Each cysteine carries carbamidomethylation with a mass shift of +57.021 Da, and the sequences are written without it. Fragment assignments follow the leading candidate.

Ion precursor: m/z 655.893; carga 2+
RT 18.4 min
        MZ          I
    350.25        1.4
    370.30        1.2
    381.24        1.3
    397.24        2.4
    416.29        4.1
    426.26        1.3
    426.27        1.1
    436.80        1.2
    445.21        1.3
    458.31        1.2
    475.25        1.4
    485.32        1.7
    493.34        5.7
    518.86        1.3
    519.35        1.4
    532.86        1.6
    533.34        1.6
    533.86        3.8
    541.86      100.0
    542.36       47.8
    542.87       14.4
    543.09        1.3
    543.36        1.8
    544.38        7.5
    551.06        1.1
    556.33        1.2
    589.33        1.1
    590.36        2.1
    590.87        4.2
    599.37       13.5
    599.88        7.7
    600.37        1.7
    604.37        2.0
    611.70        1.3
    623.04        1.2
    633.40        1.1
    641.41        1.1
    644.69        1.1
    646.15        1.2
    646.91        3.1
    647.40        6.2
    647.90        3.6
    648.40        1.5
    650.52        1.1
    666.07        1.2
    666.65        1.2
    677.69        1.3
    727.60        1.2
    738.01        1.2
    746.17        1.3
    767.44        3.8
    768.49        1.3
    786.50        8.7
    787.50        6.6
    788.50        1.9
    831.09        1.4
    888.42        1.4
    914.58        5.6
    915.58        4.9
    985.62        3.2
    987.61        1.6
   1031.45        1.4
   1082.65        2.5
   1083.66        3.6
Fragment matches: 416.29 = y3, 544.38 = y4, 786.50 = y6, 914.58 = y7, 985.62 = y8, 493.34 = y8^2+, 1082.65 = y9, 541.86 = y9^2+, 599.37 = y10^2+, 397.24 = b4, 767.44 = b7, 646.91 = precursor-18^2+
Interpretation: LDPAKEIKRQL
ID confidence: 0.99
PTMs: none; Theoretical neutral mass: 1309.7718 Da; Explained intensity: 50%; Bonds covered: 7 of 10; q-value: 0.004; From protein: Band 4.1-like protein 2 (EPB41L2, O43491); Position in protein: 273-283; Taxon: Homo sapiens; Measured neutral mass: 1309.771 Da; Stretches of unproven order: E6-I7, R9-L11

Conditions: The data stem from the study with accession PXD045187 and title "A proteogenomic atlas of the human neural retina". Source organism: Homo sapiens. Recorded for this sample: material: neural retina; clinical group: healthy (no visual impairment). The proteins were cleaved with chymotrypsin. Source instrument: timsTOF Pro 2. Fragment tolerance: 0.5 m/z.